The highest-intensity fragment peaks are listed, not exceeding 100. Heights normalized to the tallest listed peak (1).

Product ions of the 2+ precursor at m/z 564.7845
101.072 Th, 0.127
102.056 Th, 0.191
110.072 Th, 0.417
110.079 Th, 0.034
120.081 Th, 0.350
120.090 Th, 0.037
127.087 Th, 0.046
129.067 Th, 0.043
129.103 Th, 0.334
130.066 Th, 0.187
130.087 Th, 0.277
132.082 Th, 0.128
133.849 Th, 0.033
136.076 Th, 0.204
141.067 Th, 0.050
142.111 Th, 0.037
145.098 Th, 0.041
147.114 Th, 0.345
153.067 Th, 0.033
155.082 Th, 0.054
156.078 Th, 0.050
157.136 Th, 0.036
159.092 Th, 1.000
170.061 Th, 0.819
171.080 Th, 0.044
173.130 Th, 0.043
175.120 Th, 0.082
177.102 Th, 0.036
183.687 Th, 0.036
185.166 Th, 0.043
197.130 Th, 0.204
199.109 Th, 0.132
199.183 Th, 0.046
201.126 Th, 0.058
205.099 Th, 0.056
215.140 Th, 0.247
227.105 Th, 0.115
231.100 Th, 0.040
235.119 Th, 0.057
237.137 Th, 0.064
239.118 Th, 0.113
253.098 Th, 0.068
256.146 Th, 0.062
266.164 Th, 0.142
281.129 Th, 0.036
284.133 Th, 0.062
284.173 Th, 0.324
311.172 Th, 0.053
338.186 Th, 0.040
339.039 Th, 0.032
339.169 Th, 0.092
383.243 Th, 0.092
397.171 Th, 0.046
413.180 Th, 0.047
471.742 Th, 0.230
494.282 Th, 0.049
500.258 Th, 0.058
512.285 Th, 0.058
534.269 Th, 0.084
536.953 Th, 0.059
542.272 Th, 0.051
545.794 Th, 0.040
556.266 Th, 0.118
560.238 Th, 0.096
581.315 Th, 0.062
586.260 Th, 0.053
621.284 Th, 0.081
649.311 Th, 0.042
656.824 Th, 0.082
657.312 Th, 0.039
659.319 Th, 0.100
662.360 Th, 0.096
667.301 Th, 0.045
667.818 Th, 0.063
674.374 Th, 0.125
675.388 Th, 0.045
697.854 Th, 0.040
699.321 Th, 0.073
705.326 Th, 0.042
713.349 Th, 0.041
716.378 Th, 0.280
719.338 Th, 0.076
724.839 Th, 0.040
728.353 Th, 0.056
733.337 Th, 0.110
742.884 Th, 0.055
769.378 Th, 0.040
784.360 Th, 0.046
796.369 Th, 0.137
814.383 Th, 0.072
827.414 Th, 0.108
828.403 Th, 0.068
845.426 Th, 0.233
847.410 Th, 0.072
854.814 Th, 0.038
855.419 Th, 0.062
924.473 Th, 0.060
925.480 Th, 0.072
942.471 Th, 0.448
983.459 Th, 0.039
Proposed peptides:
#1 WPEGFEVHK: good
Formula: C54H73N13O14; Calculated mass: 1127.5400 Da; Share of listed intensity explained: 47%; Taxon: Saccharomyces cerevisiae; Peptide ends: one end was not made by the enzyme; Order not shown by the fragments: G4-F5
Ions assigned:
102.056: immonium E
110.072: immonium H
120.081: immonium F
129.103: y1-H2O
130.087: y1-NH3
147.114: y1
159.092: immonium W
256.146: a2
266.164: y2-H2O
284.173: y2
383.243: y3
413.180: b3
471.742: y8++
494.282: y4-H2O
512.285: y4
556.266: p-NH3++
560.238: internal PEGFE
716.378: y6
827.414: y7-H2O
828.403: y7-NH3
845.426: y7
924.473: y8-H2O
942.471: y8

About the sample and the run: Sample species: Saccharomyces cerevisiae. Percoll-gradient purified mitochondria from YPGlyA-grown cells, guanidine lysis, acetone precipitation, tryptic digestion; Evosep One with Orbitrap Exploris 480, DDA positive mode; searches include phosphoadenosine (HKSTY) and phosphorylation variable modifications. Experimental condition: material: mitochondria; genotype: fmp40 deletion; method: Orbitrap Exploris 480, DDA positive mode. Enzyme used for proteolysis: trypsin. Tandem mass spectra were obtained by HCD.